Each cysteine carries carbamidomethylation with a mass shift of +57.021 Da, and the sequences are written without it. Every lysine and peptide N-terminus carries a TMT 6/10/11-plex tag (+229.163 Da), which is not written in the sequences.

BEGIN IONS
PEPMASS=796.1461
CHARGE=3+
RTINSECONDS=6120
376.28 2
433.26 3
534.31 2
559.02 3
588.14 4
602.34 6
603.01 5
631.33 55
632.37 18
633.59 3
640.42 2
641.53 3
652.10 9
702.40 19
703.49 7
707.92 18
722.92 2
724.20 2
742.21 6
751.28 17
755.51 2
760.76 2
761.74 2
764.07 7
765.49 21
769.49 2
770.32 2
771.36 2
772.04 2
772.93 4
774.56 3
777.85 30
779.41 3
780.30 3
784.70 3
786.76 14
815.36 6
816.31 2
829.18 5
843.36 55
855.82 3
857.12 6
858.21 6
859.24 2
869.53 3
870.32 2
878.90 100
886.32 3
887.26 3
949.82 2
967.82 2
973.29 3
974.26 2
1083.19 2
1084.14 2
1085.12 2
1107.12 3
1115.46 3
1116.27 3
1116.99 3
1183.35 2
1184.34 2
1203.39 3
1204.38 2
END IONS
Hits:
  KTVQSNSPISALAPTGK (very high, 99%)
PTMs: only the fixed ones | Chemical formula: C97[13C]12H187N24[15N]3O31 | Matched intensity: 67% | Backbone bonds with an ion: 7 of 16 | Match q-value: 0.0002 | Protein: Vesicle-associated membrane protein-associated protein B/C (VAPB, O95292) | Protein positions: 200-216 | Taxon: Homo sapiens
Explained peaks: y2 = 433.26, y3 = 534.31, y4 = 631.33, y5 = 702.40, y6 = 815.36, b9 2+ = 707.92, b10 2+ = 751.28, b11 2+ = 786.76, b12 2+ = 843.36, b13 2+ = 878.90, b11-H2O 2+ or b11-NH3 2+ = 777.85, y4 isotope = 632.37, y5 isotope = 703.49, y6 isotope = 816.31

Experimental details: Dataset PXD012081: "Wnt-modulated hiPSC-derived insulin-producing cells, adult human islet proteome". Taxon: Homo sapiens. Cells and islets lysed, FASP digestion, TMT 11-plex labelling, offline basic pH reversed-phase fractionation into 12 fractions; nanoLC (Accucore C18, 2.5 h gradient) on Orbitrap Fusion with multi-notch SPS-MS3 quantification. Experimental condition: run type: fraction series; material: hiPSC-derived pancreatic endocrine cells and adult pancreatic islets (mixed in TMT pool); extract: basic pH reversed-phase peptide fraction. Proteins were subjected to digestion with trypsin. Instrument: Orbitrap Fusion (fragmentation by CID). Fragment masses are of low resolution, good to about 0.5 m/z.